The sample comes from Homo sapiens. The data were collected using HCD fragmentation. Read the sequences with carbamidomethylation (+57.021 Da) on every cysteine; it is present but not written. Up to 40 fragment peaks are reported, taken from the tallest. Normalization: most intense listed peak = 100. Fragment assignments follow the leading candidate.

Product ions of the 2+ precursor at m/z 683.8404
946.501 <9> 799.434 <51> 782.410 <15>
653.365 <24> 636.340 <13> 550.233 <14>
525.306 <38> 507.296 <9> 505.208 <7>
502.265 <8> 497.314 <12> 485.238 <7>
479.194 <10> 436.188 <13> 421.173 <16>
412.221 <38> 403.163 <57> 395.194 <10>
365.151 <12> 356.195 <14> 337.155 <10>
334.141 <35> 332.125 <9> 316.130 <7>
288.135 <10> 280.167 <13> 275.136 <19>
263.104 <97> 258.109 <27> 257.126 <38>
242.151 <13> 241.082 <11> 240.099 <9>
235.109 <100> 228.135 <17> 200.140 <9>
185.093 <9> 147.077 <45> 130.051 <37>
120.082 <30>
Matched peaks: 235.109 = a2; 263.104 = b2; 403.163 = b4-H2O; 799.434 = y7; 147.077 = y1; 257.126 = y2-H2O; 412.221 = internal PSIN; 525.306 = internal PSINL; 130.051 = y1-NH3; 334.141 = b3; 120.082 = imm(F); 258.109 = y2-NH3; 653.365 = internal PSINLQ; 275.136 = y2; 228.135 = internal IN; 421.173 = b4; 782.410 = y7-NH3; 550.233 = b5-H2O; 356.195 = internal NLQ; 242.151 = internal LQ; 946.501 = y8; 200.140 = internal IN-CO; 185.093 = internal PS; 502.265 = y4; 316.130 = b3-H2O; 485.238 = y4-NH3
Candidate peptides:
* DFASFPSINLQQ	99%
Formula: C62H91N15O20
Monoisotopic mass: 1365.6565 Da
Error: +7.1 ppm
Matched intensity: 84%
Protein: Protein O-glucosyltransferase 3 (POGLUT3, Q7Z4H8)
Residues: 166-177
Organism: Homo sapiens
Neutral mass: 1365.666 Da
Order not shown by the fragments: D1-F2, P6-I8, N9-L10